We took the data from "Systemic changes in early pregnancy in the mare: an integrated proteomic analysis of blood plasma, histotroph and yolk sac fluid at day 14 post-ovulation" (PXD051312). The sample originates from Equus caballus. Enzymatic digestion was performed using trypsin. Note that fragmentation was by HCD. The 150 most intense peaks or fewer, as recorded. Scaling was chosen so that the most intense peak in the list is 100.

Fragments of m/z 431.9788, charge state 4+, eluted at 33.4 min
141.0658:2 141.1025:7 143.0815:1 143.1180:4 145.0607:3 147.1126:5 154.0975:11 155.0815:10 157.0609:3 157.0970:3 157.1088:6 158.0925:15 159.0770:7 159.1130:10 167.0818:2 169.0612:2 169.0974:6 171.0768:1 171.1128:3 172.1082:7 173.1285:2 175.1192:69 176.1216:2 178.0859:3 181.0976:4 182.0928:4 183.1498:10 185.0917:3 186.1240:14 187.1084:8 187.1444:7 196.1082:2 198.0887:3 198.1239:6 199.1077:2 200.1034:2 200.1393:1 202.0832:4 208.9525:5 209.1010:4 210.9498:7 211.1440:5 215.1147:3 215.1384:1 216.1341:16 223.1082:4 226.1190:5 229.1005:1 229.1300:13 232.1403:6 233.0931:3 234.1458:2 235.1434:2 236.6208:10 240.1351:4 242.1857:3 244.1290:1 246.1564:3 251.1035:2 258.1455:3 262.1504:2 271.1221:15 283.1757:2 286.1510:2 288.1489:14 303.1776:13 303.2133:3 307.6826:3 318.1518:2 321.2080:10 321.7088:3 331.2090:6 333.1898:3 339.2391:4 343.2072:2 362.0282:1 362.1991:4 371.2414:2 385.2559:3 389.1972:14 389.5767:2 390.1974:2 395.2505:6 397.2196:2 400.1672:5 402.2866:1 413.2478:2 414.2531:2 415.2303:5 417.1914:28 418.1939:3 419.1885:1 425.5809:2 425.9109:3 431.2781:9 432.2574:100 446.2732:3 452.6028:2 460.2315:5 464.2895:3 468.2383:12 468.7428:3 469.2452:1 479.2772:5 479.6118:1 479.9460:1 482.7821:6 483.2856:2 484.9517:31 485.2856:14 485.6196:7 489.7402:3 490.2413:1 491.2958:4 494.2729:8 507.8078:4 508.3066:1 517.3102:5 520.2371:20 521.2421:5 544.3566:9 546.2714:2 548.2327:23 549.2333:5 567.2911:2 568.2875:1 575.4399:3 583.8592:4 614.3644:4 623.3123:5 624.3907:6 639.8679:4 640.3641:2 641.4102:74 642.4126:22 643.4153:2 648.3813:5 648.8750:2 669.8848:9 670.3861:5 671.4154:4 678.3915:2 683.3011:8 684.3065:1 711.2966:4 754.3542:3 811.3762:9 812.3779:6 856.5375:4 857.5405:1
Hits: {"MREMYSASKPLKGAR": "99%"}
PTMs: none; Elemental formula: C73H125N23O21S2; Theoretical neutral mass: 1723.8862 Da; Share of listed intensity explained: 48%; Bond coverage: 12 of 14; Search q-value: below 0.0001; Neutral mass: 1723.886 Da; Order not fixed by the main ion series: M1-R2, L11-K12
What each peak is: y1+ (175.1192) | y2+ (246.1564) | y3+ (303.1776) | y5+ (544.3566) | y6+ (641.4102) | y6++ (321.2080) | y7++ (385.2559) | y8+ (856.5375) | y9++ (464.2895) | y10++ (507.8078) | b2+ (288.1489) | b3+ (417.1914) | b3++ (209.1010) | b4+ (548.2327) | b5+ (711.2966) | y1-H2O+ (157.1088) | y1-NH3+ (158.0925) | y2-NH3+ (229.1300) | y3-NH3+ (286.1510) | b2-NH3+ (271.1221) | b3-NH3+ (400.1672) | a3+ (389.1972) | a4+ (520.2371) | a5+ (683.3011) | internal SA-H2O (141.0658) | internal SA (159.0770) | internal PL-CO (183.1498) | internal KG (186.1240) | internal SK-H2O (198.1239) | internal PL (211.1440) | internal SK (216.1341) | internal YS-CO (223.1082) | internal YS-H2O (233.0931) | internal LK (242.1857) | internal YS (251.1035) | internal KPL (339.2391) | y1+ isotope (176.1216) | y6++ isotope (321.7088) | a3+ isotope (390.1974) | b3+ isotope (418.1939) | y10++ isotope (508.3066) | a4+ isotope (521.2421) | b4+ isotope (549.2333) | y6+ isotope (642.4126) | y6+ 2nd isotope (643.4153) | a5+ isotope (684.3065) | y8+ isotope (857.5405)